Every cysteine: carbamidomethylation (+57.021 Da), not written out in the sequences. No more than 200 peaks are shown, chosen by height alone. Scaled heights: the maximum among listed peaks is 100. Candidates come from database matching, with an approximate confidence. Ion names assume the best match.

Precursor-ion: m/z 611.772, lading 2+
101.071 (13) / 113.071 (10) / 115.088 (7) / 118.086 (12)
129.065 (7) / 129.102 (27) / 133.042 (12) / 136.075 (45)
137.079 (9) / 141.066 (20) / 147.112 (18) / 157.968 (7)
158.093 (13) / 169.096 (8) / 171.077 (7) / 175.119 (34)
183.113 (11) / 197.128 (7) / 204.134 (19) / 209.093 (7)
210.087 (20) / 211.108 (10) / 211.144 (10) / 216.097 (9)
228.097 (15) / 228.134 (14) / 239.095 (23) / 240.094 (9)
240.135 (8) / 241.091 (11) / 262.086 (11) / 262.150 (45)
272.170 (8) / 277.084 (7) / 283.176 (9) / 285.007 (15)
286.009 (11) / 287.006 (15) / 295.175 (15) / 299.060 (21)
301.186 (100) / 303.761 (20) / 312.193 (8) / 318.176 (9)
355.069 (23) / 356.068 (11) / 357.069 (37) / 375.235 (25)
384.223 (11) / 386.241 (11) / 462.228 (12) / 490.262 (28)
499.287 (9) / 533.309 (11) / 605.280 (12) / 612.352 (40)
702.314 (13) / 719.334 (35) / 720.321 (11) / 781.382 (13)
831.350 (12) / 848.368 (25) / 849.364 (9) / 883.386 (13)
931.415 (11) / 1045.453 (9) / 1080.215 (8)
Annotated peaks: 175.119 (y1), 262.150 (y2), 375.235 (y3), 490.262 (y4), 605.280 (y5), 719.334 (y6), 848.368 (y7), 228.134 (b2), 158.093 (y1-NH3), 702.314 (y6-NH3), 831.350 (y7-NH3), 931.415 (y8-CH4SO), 1045.453 (y9-CH4SO), 211.108 (b2-NH3)
Best candidate: INM[+15.9949]ENDDISR [high]
Mods: oxidation on M3
Chemical formula: C47H79N15O21S
Bond coverage: 8 of 9
Residues the ladder does not order: I1-N2

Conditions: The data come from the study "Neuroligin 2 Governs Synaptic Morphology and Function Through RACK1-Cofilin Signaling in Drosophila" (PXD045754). In terms of species, the sample is from Drosophila melanogaster. Recorded for this sample: extract: affinity pull-down. For digestion, trypsin was used. Measured on Q Exactive (HCD).